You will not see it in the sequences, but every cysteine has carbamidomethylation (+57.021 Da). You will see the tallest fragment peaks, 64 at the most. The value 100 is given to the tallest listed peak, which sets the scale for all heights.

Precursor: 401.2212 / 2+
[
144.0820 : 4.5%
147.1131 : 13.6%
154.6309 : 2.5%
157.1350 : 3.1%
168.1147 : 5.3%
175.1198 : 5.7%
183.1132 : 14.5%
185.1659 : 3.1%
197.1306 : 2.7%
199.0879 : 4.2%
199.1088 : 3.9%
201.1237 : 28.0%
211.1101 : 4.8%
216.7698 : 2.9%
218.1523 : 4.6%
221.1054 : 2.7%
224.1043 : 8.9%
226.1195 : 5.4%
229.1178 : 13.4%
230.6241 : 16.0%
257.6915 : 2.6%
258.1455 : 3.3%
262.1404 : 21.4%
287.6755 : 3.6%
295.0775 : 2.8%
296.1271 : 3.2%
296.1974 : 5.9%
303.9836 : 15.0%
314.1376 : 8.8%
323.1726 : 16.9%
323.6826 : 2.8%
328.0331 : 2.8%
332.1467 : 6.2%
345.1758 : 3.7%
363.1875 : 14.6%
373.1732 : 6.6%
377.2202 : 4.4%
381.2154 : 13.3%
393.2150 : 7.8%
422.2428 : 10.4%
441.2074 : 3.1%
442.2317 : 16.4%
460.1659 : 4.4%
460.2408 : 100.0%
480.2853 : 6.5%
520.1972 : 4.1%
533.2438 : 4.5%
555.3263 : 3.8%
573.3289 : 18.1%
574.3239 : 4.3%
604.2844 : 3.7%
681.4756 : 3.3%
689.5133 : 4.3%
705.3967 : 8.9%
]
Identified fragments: 147.1131 y(1), 262.1404 y(2), 363.1875 y(3), 460.2408 y(4), 230.6241 y(4)++, 573.3289 y(5), 229.1178 b(2), 345.1758 y(3)-H2O, 442.2317 y(4)-H2O, 211.1101 b(2)-H2O, 201.1237 a(2), 199.1088 internal PT, 296.1271 internal PTD-H2O, 314.1376 internal PTD
Ranking:
  EVIPTDK: 95%
Mods: none
Formula: C35H60N8O13
Mass error: -0.2 ppm
Intensity explained: 54%
Measured neutral mass: 800.428 Da
Residues whose order the peaks leave open: E1-V2

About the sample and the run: In terms of species, the sample is from Danio rerio. Proteolysis: trypsin. Spectra were acquired by HCD fragmentation; the instrument was Q Exactive HF.